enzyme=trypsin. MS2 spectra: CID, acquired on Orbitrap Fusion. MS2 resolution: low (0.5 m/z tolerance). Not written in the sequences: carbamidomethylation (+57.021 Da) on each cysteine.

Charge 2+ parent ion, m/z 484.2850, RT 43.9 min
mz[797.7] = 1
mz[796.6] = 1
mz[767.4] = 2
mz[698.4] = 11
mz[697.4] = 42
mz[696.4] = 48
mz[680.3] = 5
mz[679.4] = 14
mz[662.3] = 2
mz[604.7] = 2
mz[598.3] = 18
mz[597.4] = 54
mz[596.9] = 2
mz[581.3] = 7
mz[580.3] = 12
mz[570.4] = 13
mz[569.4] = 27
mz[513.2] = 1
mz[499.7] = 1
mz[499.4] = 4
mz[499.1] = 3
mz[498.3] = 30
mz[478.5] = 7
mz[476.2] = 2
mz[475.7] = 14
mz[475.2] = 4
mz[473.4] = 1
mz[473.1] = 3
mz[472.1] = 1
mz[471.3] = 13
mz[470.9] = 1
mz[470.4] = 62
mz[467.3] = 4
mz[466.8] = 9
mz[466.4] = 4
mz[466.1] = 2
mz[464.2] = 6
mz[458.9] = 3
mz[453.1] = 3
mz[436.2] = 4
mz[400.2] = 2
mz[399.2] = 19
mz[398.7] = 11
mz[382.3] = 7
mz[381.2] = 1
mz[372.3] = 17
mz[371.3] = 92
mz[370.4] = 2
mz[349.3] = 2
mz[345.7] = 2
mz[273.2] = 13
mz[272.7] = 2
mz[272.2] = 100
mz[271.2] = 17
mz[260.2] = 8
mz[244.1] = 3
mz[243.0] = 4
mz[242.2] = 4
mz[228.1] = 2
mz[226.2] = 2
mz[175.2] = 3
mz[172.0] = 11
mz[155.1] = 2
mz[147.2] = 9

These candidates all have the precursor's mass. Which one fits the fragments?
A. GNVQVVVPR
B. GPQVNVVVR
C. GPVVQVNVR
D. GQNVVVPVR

Best fit: A
Matched b and y ions: 15 for A, 4 for B, 4 for C and 7 for D.

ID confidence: almost certain, 99%
Peak identities:
175.2 y1
272.2 y2
371.3 y3
470.4 y4
569.4 y5
697.4 y6
349.3 y6^2
398.7 y7^2
172.0 b2
271.2 b3
399.2 b4
498.3 b5
597.4 b6
696.4 b7
155.1 b2-NH3
381.2 b4-H2O
382.3 b4-NH3
580.3 b6-NH3
679.4 b7-NH3
372.3 y3 isotope
400.2 b4 isotope
499.1 b5 isotope
570.4 y5 isotope
598.3 b6 isotope
698.4 y6 isotope